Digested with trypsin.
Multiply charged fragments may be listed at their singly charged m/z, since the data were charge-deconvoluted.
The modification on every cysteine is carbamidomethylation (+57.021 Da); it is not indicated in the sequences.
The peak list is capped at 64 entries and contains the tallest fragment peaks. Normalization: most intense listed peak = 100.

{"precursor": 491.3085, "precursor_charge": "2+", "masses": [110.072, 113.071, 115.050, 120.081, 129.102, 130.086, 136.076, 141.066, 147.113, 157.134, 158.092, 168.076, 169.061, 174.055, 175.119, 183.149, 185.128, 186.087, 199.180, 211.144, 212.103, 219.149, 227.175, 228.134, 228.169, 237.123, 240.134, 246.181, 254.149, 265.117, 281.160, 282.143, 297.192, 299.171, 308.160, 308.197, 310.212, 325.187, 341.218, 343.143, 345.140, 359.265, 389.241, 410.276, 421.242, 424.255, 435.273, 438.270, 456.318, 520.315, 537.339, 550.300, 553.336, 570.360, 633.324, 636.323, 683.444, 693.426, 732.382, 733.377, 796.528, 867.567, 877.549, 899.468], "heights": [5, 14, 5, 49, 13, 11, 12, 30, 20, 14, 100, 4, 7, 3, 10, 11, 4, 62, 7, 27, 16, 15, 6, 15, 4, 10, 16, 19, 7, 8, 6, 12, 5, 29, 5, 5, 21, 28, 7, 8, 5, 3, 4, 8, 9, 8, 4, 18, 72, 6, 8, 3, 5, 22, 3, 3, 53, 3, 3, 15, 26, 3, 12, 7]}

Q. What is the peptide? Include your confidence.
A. {"NAILNPLVK": "near certain"}

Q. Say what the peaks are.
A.
mz,ion
147.113,y1
246.181,y2
359.265,y3
456.318,y4
570.360,y5
683.444,y6
796.528,y7
867.567,y8
186.087,b2
299.171,b3
129.102,y1-H2O
130.086,y1-NH3
228.169,y2-H2O
553.336,y5-NH3
168.076,b2-H2O
169.061,b2-NH3
281.160,b3-H2O
282.143,b3-NH3
158.092,a2
157.134,int(AI-CO)
183.149,int(PL-CO)
185.128,int(AI)
199.180,int(IL-CO)
211.144,int(PL)
212.103,int(NP)
227.175,int(IL)
228.134,int(LN)
310.212,int(PLV)
325.187,int(LNP)
341.218,int(ILN)
424.255,int(NPLV)
438.270,int(ILNP)